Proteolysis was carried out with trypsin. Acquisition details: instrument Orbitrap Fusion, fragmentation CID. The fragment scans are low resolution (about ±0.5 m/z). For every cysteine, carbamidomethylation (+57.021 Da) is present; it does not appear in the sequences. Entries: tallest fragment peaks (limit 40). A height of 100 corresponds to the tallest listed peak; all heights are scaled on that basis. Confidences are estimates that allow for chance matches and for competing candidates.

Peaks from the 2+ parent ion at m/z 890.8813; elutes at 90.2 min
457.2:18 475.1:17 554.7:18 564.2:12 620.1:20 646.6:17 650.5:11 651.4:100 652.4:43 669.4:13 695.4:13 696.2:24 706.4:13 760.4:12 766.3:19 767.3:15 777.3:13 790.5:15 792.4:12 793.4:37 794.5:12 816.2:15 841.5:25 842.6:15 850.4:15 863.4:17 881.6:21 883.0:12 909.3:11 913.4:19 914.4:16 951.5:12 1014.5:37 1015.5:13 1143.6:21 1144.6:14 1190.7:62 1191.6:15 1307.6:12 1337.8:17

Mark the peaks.
651.4	y6
766.3	y7
913.4	y8
1014.5	y9
1143.6	y10
475.1	b4
620.1	b5-18
850.4	b7-18
457.2	y4 or b4-18
652.4	y6 iso1
1144.6	y10 iso1

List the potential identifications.
DEETYETFDPPLHST (99%)

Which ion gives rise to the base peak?
Ion y6 is the peak at m/z 651.4: the last 6 residues (PPLHST), charge 1+.

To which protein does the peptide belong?
Centromere protein U (CENPU, Q71F23), residues 64 to 78.

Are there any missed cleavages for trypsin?
There are none.

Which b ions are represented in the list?
b4.